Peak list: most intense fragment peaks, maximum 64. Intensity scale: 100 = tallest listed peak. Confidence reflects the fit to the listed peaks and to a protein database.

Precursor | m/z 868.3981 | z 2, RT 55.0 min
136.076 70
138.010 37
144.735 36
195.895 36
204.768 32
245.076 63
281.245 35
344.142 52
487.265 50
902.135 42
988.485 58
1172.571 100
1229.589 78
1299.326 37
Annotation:
- y4, 487.27
- y11, 988.49
- y13, 1172.57
- y14, 1229.59
- b2, 245.08
- b3, 344.14
- immonium Y, 136.08
Suggested sequence: EDVYGPSGGSAGTAPSQR
ID confidence: fairly confident
Formula: C71H110N22O29 | Theoretical neutral mass: 1734.7809 Da | Explained intensity: 65% | Bonds covered: 6 of 17 | Observed mass: 1734.782 Da | Order not fixed by the main ion series: E1-D2, P6-S7, G8-A14, P15-R18

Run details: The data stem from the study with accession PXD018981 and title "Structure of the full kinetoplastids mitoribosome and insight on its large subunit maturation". Organisms in this study: Leishmania tarentolae and Trypanosoma cruzi cruzi. Digestion was done with trypsin. Data acquired on Q Exactive.